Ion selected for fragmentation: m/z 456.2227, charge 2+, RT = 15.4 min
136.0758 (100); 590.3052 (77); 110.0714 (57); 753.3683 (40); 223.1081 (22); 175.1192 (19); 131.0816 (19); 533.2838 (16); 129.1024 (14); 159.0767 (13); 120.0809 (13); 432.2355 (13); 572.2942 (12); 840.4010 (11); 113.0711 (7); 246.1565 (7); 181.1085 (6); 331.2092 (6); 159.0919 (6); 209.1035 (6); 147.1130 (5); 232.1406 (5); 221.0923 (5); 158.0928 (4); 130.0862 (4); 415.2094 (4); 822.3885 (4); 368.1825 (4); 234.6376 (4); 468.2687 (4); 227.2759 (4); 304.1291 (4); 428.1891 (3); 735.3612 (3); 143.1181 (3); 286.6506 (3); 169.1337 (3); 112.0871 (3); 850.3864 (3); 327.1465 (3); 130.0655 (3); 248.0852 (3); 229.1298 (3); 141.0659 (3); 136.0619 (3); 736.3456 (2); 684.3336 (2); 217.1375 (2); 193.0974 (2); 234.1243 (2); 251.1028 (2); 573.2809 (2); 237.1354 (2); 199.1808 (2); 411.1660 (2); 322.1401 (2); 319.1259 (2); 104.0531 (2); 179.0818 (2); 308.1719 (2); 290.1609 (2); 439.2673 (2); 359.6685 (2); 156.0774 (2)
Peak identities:
* 175.1192 = y1
* 246.1565 = y2
* 432.2355 = y3
* 533.2838 = y4
* 590.3052 = y5
* 753.3683 = y6
* 840.4010 = y7
* 159.0767 = b2
* 322.1401 = b3
* 158.0928 = y1-17
* 229.1298 = y2-17
* 415.2094 = y3-17
* 572.2942 = y5-18
* 573.2809 = y5-17
* 286.6506 = y5-18^2+
* 735.3612 = y6-18
* 736.3456 = y6-17
* 368.1825 = y6-18^2+
* 822.3885 = y7-18
* 141.0659 = b2-18
* 304.1291 = b3-18
* 131.0816 = a2
* 193.0974 = internal-YG-28
* 221.0923 = internal-YG
* 223.1081 = internal-SY-28
* 251.1028 = internal-SY
* 112.0871 = imm(R-17)
* 136.0758 = imm(Y)
* 159.0919 = imm(W)
Likeliest peptide: ASYGTWAR
Assignment confidence: very high
Alternatives: none
PTMs: none
Share of listed intensity explained: 69%
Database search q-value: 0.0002
Order taken from the database: none

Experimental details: Proteins were subjected to digestion with trypsin. Fragmentation was done with HCD.